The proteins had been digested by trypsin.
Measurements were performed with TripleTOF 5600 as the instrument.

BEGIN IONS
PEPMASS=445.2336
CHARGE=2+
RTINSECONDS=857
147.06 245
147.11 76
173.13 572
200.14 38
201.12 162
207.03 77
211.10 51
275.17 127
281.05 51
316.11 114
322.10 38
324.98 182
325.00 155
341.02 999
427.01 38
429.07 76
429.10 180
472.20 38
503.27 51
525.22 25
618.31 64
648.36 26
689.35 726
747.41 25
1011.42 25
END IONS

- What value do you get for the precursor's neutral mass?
  In daltons, 888.453, from (m/z − 1.00728) × 2.

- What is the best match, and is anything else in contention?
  {"SIADEVGAK": "almost certain"}

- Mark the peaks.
    147.11 y1
  173.13 a2
  275.17 y3
  316.11 int. ADE
  503.27 y5
  618.31 y6
  689.35 y7

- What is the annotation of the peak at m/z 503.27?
  mz=503.27; ion=y5; description=the last 5 residues (EVGAK), charge 1+

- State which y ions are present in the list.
  y1, y3, y5, y6 and y7.